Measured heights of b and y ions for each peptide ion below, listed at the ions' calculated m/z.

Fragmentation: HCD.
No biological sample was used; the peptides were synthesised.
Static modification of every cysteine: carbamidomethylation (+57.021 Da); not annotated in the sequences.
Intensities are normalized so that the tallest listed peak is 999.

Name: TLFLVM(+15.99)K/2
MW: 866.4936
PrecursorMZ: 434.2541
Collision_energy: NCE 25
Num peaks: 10
147.113 10 y1
215.139 340 b2
294.148 110 y2
327.188 50 y5++
362.207 40 b3
383.730 30 y6++
393.217 130 y3
506.301 170 y4
653.369 999 y5
766.453 40 y6

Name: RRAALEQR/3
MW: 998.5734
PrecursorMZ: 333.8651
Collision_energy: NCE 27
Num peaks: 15
157.108 180 b2++
175.119 400 y1
192.627 80 b3++
228.146 110 b4++
273.156 110 y4++
284.688 400 b5++
303.178 999 y2
349.209 829 b6++
413.238 190 b7++
422.243 569 y7++
432.220 799 y3
455.284 60 b4
545.304 370 y4
616.341 160 y5
687.378 160 y6

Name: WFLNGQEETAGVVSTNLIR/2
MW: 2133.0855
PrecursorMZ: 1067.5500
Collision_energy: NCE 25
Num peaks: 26
175.119 230 y1
288.203 60 y2
334.155 450 b2
515.330 180 y4
561.282 100 b4
616.378 230 y5
703.410 999 y6
746.362 110 b6
802.478 989 y7
844.434 110 y16++
875.405 80 b7
900.976 669 y17++
958.568 999 y9
974.510 90 y18++
1004.447 110 b8
1029.605 529 y10
1130.653 549 y11
1176.532 190 b10
1233.553 60 b11
1259.695 450 y12
1332.622 240 b12
1388.738 599 y13
1431.690 330 b13
1516.797 100 y14
1573.818 320 y15
1687.861 240 y16

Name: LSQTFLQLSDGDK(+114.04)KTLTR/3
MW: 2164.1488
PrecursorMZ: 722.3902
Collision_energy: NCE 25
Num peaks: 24
175.119 30 y1
201.123 140 b2
276.167 20 y2
329.182 50 b3
430.230 110 b4
430.769 100 y6++
490.298 50 y4
516.793 80 y8++
574.307 60 y9++
577.298 70 b5
617.823 220 y10++
674.365 360 y11++
690.382 40 b6
738.394 370 y12++
794.936 759 y13++
818.441 20 b7
868.471 649 y14++
918.994 999 y15++
983.024 320 y16++
1026.540 440 y17++
1032.580 120 y8
1147.607 30 y9
1234.639 100 y10
1347.723 60 y11

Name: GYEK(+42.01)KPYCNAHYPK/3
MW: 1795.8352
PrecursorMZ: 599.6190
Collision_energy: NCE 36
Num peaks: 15
147.113 270 y1
221.092 330 b2
244.166 999 y2
407.229 260 y3
445.203 40 y7++
520.240 40 b4
526.735 30 y8++
544.288 110 y4
575.261 130 y9++
639.308 160 y10++
788.882 60 y12++
889.398 190 y7
1052.462 60 y8
1149.515 669 y9
1253.562 40 b10

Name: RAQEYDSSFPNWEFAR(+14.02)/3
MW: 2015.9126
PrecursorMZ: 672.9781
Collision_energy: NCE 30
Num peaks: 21
189.135 60 y1
260.172 40 y2
356.204 40 b3
382.172 40 b6++
407.240 180 y3
425.688 10 b7++
467.233 500 y7++
485.247 140 b4
536.283 240 y4
540.767 60 y8++
648.310 70 b5
722.362 330 y5
763.337 220 b6
836.405 300 y6
850.369 70 b7
933.458 999 y7
937.401 480 b8
1080.526 50 y8
1084.469 440 b9
1167.558 10 y9
1295.565 30 b11

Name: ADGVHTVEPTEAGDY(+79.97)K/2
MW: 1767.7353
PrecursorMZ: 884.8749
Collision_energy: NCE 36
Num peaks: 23
147.113 130 y1
187.071 50 b2
244.093 230 b3
343.161 30 b4
390.142 999 y2
480.220 320 b5
505.169 180 y3
562.191 490 y4
581.268 270 b6
633.228 490 y5
680.336 140 b7
713.798 120 y12++
762.271 90 y6
791.843 10 y14++
809.379 290 b8
863.318 90 y7
960.371 669 y8
1089.414 90 y9
1136.522 60 b11
1188.482 170 y10
1289.530 170 y11
1379.607 20 b14
1426.589 40 y12

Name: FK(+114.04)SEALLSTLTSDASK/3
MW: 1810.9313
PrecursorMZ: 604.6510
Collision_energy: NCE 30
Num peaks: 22
147.113 60 y1
234.145 80 y2
305.182 70 y3
339.166 20 b5++
361.190 20 y7++
390.214 70 b2
395.708 70 b6++
420.209 80 y4
452.250 120 b7++
477.246 20 b3
495.766 30 b8++
507.241 240 y5
608.289 869 y6
677.325 370 b5
721.373 450 y7
790.409 999 b6
822.420 300 y8
903.493 180 b7
909.452 569 y9
990.525 40 b8
1022.536 70 y10
1091.573 40 b9

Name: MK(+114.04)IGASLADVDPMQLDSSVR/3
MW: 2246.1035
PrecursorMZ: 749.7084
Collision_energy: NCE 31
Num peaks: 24
175.119 180 y1
374.186 110 b2
408.226 70 b7++
448.251 140 y4
487.270 90 b3
501.258 80 b9++
516.761 539 y9++
550.792 40 b10++
563.278 260 y5
574.274 110 y10++
615.328 120 b5
676.362 300 y6
702.360 190 b6
804.421 430 y7
815.444 180 b7
886.482 130 b8
935.461 140 y8
937.470 50 y18++
1001.508 290 b9
1032.514 999 y9
1100.577 90 b10
1147.541 290 y10
1215.604 170 b11
1361.637 70 y12

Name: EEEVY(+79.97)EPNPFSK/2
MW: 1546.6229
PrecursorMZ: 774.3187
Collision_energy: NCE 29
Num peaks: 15
147.113 90 y1
234.145 120 y2
259.092 190 b2
381.213 60 y3
388.135 200 b3
478.266 639 y4
487.203 30 b4
580.755 210 y9++
592.309 60 y5
689.362 719 y6
818.404 280 y7
859.276 30 b6
1061.434 999 y8
1160.502 300 y9
1289.545 60 y10

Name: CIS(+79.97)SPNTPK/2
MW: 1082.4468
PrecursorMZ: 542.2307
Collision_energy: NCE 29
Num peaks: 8
147.113 190 y1
244.166 889 y2
274.122 440 b2
345.213 140 y3
441.120 130 b3
556.309 819 y5
643.341 390 y6
810.339 999 y7

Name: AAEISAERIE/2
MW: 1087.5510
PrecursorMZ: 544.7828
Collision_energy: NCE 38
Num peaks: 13
143.081 569 b2
148.060 100 y1
261.145 30 y2
272.124 390 b3
385.208 10 b4
417.246 110 y3
546.288 150 y4
617.325 250 y5
704.357 999 y6
817.441 360 y7
828.421 20 b8
946.484 150 y8
1017.521 20 y9

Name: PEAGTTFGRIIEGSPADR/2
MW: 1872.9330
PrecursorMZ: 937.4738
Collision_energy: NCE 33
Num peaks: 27
175.119 999 y1
227.103 160 b2
290.146 20 y2
298.140 100 b3
355.161 10 b4
456.209 20 b5
458.236 160 y4
545.268 40 y5
585.815 20 y11++
602.289 430 y6
659.349 50 y12++
704.325 10 b7
709.873 40 y13++
731.332 100 y7
788.908 40 y15++
792.904 20 b16++
824.426 919 y16++
844.416 120 y8
850.418 20 b17++
888.947 40 y17++
917.448 90 b9
957.500 120 y9
1143.616 60 b11
1272.658 270 b12
1329.680 40 b13
1416.712 110 b14
1699.829 240 b17

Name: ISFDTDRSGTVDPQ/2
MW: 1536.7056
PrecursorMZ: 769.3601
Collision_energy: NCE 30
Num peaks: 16
147.076 470 y1
201.123 100 b2
244.129 999 y2
359.156 200 y3
463.219 10 b4
647.799 40 b12++
835.394 20 b7
974.454 20 y9
979.448 20 b9
1075.501 30 y10
1080.496 60 b10
1179.564 160 b11
1190.528 30 y11
1294.591 599 b12
1337.597 30 y12
1424.629 30 y13